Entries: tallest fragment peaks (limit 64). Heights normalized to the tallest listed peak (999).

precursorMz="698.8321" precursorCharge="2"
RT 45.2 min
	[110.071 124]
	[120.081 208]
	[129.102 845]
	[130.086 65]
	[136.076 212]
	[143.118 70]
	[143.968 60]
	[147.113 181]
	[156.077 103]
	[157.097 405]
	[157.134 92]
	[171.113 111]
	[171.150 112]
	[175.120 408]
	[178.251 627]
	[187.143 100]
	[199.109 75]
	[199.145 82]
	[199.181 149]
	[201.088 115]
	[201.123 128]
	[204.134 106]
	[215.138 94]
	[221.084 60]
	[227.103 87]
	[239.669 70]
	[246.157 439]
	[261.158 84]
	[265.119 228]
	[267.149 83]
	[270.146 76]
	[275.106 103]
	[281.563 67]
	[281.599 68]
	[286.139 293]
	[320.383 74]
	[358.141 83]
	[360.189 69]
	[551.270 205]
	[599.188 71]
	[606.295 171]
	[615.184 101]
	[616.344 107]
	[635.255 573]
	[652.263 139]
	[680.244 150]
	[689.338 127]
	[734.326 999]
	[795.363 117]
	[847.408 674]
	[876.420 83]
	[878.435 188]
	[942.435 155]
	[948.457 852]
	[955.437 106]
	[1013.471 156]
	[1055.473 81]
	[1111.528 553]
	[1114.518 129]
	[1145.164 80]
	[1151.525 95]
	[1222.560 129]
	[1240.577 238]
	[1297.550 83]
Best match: GVEYTIVNC(cam)DAR (99%)
PTMs: carbamidomethylation on C9; Chemical formula: C58H93N17O21S; Share of listed intensity explained: 56%; Backbone bonds with an ion: 8 of 11; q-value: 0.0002; Observed mass: 1395.650 Da; Order not shown by the fragments: G1-V2, N8-D10
Labelled peaks: 129.102: a2, 136.076: Y immonium, 157.097: b2, 175.120: y1, 187.143: internal TI-CO, 215.138: internal TI, 246.157: y2, 265.119: internal YT, 286.139: b3, 635.255: y5, 734.326: y6, 847.408: y7, 948.457: y8, 1111.528: y9, 1151.525: b10, 1222.560: b11, 1240.577: y10

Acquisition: organism=Moorella thermoacetica ATCC 39073. The sample: strain: ATCC 39073. The proteins were cleaved with trypsin. The peptide ions were fragmented by HCD; the mass spectrometer was Orbitrap Fusion Lumos.